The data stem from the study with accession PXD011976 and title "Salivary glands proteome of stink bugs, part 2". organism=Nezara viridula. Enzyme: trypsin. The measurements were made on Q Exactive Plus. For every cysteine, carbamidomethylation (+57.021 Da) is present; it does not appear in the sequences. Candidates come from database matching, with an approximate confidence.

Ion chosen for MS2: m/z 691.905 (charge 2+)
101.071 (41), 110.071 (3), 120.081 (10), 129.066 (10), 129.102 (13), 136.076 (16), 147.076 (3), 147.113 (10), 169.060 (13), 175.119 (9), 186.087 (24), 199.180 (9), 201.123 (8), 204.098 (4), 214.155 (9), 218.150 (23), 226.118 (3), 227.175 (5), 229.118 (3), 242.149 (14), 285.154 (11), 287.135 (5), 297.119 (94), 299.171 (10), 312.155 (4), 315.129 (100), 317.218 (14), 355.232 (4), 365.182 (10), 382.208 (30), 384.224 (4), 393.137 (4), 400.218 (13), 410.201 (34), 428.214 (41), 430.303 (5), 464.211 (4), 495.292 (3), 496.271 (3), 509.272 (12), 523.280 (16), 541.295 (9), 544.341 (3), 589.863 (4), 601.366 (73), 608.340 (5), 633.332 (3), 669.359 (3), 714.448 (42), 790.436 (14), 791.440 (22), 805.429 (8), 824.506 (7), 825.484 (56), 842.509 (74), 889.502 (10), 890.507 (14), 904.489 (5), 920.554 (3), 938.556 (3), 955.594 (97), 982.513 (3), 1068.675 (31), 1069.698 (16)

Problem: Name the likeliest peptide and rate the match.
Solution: EGQIIQIGNLVAK
Conf.: firm

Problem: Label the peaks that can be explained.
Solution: 147.113 is y1, 218.150 is y2, 317.218 is y3, 430.303 is y4, 544.341 is y5, 601.366 is y6, 714.448 is y7, 842.509 is y8, 955.594 is y9, 1068.675 is y10, 315.129 is b3, 428.214 is b4, 541.295 is b5, 669.359 is b6, 129.102 is y1-H2O, 201.123 is y2-NH3, 825.484 is y8-NH3, 938.556 is y9-NH3, 169.060 is b2-H2O, 297.119 is b3-H2O, 410.201 is b4-H2O, 287.135 is a3, 400.218 is a4, 186.087 is internal-GQ, 199.180 is internal-II-CO, 214.155 is internal-QI-CO, 227.175 is internal-II, 242.149 is internal-QI, 285.154 is internal-IGN, 299.171 is internal-GQI, 355.232 is internal-QII, 384.224 is internal-GNLV, 101.071 is immonium Q

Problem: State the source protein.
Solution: hydroxyacylglutathione hydrolase (NEZAVI_LOCUS8203, A0A9P0HB29), residues 134 to 146.

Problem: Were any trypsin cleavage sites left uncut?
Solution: There are none.

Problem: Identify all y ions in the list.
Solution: y1, y2, y3, y4, y5, y6, y7, y8, y9 and y10.

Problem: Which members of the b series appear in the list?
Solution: b3, b4, b5 and b6.